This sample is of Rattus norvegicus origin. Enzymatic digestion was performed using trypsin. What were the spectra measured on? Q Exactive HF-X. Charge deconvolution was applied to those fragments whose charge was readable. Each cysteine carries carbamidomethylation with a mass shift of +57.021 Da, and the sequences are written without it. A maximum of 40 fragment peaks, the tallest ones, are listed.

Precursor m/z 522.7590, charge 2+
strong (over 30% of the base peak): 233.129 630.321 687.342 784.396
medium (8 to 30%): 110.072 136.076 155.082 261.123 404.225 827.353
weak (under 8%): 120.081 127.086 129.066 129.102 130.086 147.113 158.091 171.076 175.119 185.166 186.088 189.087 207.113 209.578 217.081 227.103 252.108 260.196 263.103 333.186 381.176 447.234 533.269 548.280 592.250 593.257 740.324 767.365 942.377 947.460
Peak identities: internal PG-CO (127.086), Imm-Y (136.076), internal PG (155.082), y1-NH3 (158.091), y1 (175.119), internal PE (227.103), a2 (233.129), b2 (261.123), y3 (333.186), internal PGPE (381.176), y4 (404.225), y5 (533.269), y6 (630.321), y7 (687.342), y8-NH3 (767.365), y8 (784.396), y9 (947.460)
Putative peptide: PYPGPEAASR
Confidence: 0.99
Modifications: none | Formula: C46H69N13O15 | Theoretical neutral mass: 1043.5036 Da | Matched intensity: 72% | Protein match: Phospholipid phosphatase-related protein type 2 (Plppr2, Q6W5G4) | Protein positions: 59-68 | Organism: Rattus norvegicus | Observed mass: 1043.503 Da